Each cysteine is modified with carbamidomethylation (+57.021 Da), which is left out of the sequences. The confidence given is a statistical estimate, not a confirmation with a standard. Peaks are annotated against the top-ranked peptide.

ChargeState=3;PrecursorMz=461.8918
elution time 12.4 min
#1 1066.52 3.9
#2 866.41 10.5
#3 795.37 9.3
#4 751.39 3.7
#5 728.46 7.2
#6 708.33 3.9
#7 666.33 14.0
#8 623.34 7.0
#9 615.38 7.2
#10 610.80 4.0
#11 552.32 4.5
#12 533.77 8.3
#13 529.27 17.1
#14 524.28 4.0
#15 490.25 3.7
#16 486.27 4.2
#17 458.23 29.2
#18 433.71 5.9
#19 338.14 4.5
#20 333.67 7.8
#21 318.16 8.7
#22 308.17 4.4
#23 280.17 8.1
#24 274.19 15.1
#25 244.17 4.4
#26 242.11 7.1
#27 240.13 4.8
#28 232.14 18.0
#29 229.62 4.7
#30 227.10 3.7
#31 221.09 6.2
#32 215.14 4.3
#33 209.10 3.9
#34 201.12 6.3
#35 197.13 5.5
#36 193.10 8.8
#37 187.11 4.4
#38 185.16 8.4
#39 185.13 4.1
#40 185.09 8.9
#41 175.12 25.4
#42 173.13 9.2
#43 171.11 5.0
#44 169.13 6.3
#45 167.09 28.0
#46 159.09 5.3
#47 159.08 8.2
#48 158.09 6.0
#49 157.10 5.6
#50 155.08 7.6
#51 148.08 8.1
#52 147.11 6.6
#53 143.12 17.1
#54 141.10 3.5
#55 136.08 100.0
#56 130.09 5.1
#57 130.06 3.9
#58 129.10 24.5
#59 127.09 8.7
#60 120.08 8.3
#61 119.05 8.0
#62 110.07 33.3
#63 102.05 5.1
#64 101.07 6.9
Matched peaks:
y1 175.12
y2 232.14
y4 458.23
y4²⁺ 229.62
y5 529.27
y6 666.33
y6²⁺ 333.67
y7 795.37
y8 866.41
y8²⁺ 433.71
y9²⁺ 490.25
y10 1066.52
y10²⁺ 533.77
y12²⁺ 610.80
b2 221.09
y1-NH3 158.09
a2 193.10
internal GP-CO 127.09
internal GP 155.08
internal PS-CO 157.10
internal SL-CO 173.13
internal PS 185.09
internal LA 185.13
internal SL 201.12
internal HA 209.10
internal PE 227.10
internal GPS 242.11
internal AEH 338.14
Imm-E 102.05
Imm-H 110.07
Imm-Y 136.08
Sequence: YGPSLAEHAPEGR, probability 99%
Modified residues: none
Formula: C60H90N18O20
Calculated monoisotopic mass: 1382.6579 Da
Explained intensity: 61%
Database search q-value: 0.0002
Order taken from the database: P10-E11

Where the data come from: Cleaved with trypsin. The mass spectrometer used was Q Exactive HF, with HCD as the fragmentation method.